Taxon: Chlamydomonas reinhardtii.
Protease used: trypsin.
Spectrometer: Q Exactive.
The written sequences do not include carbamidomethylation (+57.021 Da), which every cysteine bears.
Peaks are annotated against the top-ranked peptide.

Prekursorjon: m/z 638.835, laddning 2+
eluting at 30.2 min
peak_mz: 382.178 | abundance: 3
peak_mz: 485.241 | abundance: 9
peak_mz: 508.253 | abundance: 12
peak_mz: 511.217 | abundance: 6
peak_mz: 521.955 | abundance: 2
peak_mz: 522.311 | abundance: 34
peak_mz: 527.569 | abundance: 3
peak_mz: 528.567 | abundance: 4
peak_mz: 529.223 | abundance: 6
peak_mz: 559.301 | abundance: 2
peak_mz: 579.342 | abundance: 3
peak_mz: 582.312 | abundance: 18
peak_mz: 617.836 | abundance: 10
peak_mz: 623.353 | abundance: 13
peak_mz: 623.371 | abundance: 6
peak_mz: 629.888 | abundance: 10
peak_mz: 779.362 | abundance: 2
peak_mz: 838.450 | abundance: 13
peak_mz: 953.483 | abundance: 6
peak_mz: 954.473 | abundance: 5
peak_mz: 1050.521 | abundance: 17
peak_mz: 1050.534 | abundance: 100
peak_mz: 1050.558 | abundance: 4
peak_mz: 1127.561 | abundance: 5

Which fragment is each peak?
522.311 → y4
623.371 → y5
838.450 → y7
953.483 → y8
1050.534 → y9
582.312 → y10++
529.223 → internal PDSQT

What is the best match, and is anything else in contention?
[Acetyl]-ALPDSQTPHLR
Chance of being right: 99%